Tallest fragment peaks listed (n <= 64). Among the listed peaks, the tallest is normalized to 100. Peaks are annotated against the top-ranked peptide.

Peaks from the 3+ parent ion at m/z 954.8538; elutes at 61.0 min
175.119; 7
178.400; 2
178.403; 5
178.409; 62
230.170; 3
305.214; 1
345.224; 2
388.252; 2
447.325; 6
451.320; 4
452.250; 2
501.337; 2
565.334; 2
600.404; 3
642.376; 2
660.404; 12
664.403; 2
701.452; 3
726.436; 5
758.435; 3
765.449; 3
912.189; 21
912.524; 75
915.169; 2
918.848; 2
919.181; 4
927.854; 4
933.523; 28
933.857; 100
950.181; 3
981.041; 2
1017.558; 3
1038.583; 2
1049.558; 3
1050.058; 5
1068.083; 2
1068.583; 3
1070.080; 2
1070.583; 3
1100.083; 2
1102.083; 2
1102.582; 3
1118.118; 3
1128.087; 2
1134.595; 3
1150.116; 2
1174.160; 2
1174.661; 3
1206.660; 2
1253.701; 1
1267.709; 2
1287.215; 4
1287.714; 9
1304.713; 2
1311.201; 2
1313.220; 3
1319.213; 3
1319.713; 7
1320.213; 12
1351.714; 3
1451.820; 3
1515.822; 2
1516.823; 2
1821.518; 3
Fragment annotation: y1 (175.119) | y3 (345.224) | y6 (660.404) | y14 (1515.822) | y19++ (1049.558) | y20++ (1100.083) | b1 (452.250) | b2 (565.334) | b3 (664.403) | b4 (765.449) | b17++ (1102.083) | y14-CH4SO (1451.820) | y19-CH4SO++ (1017.558) | y20-CH4SO++ (1068.083) | b2-CH4SO (501.337) | b3-CH4SO (600.404) | b4-CH4SO (701.452) | prec-CH4SO+++ (933.523) | cleaved tag (305.214) | y19++ 13C (1050.058) | y20-CH4SO++ 13C (1068.583) | b17++ 13C (1102.582) | y14 13C (1516.823)
Peptide: [+304.2071]-M[+15.9949]IVTPQSNRPVM[+15.9949]GIVQDTLTAVR
Probability correct: 90%
Chemical formula: C116[13C]7H213N33[15N]2O38S2
Monoisotopic mass: 2861.5428 Da
Error: -1.1 ppm
Matched intensity: 19%
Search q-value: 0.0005
Order not fixed by the main ion series: P5-R9, P10-D17, T18-T20, A21-V22

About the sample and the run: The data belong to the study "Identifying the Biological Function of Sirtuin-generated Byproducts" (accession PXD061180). The biological material was derived from Homo sapiens. Peptides were generated by digestion with trypsin. Note that the data were acquired on Orbitrap Fusion Lumos with HCD fragmentation.